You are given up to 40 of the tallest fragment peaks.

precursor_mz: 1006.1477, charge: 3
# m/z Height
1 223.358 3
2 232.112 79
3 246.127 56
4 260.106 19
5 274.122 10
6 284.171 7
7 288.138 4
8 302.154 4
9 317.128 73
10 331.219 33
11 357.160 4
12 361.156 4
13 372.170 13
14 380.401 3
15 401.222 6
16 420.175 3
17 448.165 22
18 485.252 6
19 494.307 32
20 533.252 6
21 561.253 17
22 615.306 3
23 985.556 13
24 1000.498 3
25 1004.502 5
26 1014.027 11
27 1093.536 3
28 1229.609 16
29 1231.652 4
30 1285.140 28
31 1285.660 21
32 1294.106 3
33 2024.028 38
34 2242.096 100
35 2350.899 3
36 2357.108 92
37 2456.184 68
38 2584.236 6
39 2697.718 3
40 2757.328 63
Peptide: C(cam)VGMLVDGC(cam)PAGLQLSEEDIQGQLDRR
Probability: 90%
PTMs: carbamidomethylation on C1 and carbamidomethylation on C9
Molecular formula: C123H206N38O44S3
Calculated monoisotopic mass: 3015.4212 Da
Error: +0.0 ppm
Share of listed intensity explained: 73%
From protein: Chorismate synthase (aroC, A0A060HMH8)
Taxon: Nitrososphaera viennensis
Peaks accounted for: {"232.112": "a2", "260.106": "b2", "288.138": "int. VGM", "302.154": "int. GML", "317.128": "b3", "331.219": "y2", "401.222": "int. VGML", "420.175": "a4", "448.165": "b4", "561.253": "b5", "615.306": "y10^2", "985.556": "y8", "1004.502": "y18-NH3^2", "1229.609": "y10", "1285.140": "y23^2", "2242.096": "y20", "2357.108": "y21", "2456.184": "y22", "2757.328": "y25"}

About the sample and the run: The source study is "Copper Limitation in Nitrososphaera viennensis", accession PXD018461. This sample is of Nitrososphaera viennensis EN76 origin. Sample conditions: strain: EN76; material: cells; treatment: copper limitation (TETA chelator); time: 13 days; extract: TRIzol protein extract. Proteolysis was carried out with trypsin. The peptides were measured on Q Exactive Plus. Note that fragments of known charge are reported as if singly charged.